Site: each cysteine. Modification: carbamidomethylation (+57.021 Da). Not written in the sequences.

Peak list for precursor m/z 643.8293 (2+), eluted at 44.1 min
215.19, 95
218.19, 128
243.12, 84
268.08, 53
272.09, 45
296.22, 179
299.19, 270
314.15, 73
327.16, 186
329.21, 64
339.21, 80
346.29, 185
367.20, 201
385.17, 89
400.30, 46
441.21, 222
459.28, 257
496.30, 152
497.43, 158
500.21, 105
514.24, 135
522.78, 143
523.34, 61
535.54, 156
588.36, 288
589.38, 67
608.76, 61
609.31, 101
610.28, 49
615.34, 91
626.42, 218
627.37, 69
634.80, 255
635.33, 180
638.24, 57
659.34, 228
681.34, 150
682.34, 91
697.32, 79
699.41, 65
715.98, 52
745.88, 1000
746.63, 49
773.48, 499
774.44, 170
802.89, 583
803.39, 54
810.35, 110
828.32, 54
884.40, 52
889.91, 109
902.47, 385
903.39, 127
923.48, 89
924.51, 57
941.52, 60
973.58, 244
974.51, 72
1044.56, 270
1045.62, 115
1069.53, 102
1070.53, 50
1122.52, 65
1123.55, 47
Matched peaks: 773.48 (y7), 902.47 (y8), 588.36 (y5), 1044.56 (y10), 459.28 (y4), 634.80 (p-H2O 2+), 973.58 (y9), 659.34 (y6), 441.21 (y4-H2O), 367.20 (b4-H2O), 346.29 (y3), 296.22 (b3-H2O), 774.44 (y7 isotope), 496.30 (b5-H2O), 681.34 (b7-H2O), 522.78 (y10 2+), 514.24 (b5), 218.19 (y2), 903.39 (y8 isotope), 1045.62 (y10 isotope), 810.35 (b8-H2O), 1069.53 (b10), 215.19 (a2), 385.17 (b4), 923.48 (b9-H2O), 243.12 (b2), 314.15 (b3), 974.51 (y9 isotope), 589.38 (y5 isotope), 1122.52 (b11-H2O), 699.41 (b7), 329.21 (y3-NH3), 941.52 (b9), 828.32 (b8), 884.40 (y8-H2O), 1070.53 (b10 isotope)
First choice: ELAAENAELQAK (0.99)
PTMs: none | Mass error: -5.7 ppm | Backbone bonds with an ion: 9 of 11 | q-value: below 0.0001 | Species: Prymnesium parvum

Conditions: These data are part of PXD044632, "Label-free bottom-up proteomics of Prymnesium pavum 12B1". The sample was prepared from Prymnesium parvum. Sample details: strain: 12B1; material: lyophilized cell pellet; extract: tryptic peptides (urea/SDS lysate). The proteins were cleaved with trypsin. Mass spectrometer Orbitrap Fusion, fragmentation CID. Fragment tolerance: 0.5 m/z.